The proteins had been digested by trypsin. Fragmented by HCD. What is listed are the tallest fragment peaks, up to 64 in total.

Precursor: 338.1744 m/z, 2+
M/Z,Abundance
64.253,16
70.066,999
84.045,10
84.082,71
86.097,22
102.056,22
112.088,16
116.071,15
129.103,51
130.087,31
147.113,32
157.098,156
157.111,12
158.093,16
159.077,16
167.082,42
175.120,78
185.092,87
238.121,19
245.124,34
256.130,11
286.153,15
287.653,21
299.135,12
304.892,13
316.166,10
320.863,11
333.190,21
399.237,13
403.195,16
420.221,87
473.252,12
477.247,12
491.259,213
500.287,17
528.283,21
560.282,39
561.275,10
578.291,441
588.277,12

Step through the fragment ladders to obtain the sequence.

Precursor m/z 338.1744, charge 2+, neutral mass 674.334 Da.

Reading the y ions from the C-terminus, with water plus a proton (19.018) as the start:
y1 175.120: +156.102 = R
y3 333.190: +158.070 = a gap that fits A + S, or G + T (order open)
y4 420.221: +87.031 = S
y5 491.259: +71.038 = A
y6 578.291: +87.032 = S
MH+ minus the last y ion: 97.05 = P

The b ladder begins at 1.007 (a proton) and is read from the N-terminus:
b2 185.092: +184.085 = a gap that fits P + S (order open)
b3 256.130: +71.038 = A

So far the sequence reads PSAS(158.070 Da)R, with masses in place of the unread parts.

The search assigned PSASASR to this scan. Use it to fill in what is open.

158.070: AS, 158.069 by calculation
The whole peptide comes to 674.335 Da, against 674.334 measured.

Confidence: confident
Explained peaks: 70.066 = P immonium; 112.088 = R-NH3 immonium; 157.098 = a2; 158.093 = y1-NH3; 159.077 = int(SA); 167.082 = b2-H2O; 175.120 = y1; 185.092 = b2; 238.121 = b3-H2O; 245.124 = y2-NH3; 256.130 = b3; 316.166 = y3-NH3; 333.190 = y3; 403.195 = y4-NH3; 420.221 = y4; 473.252 = y5-H2O; 491.259 = y5; 560.282 = y6-H2O; 578.291 = y6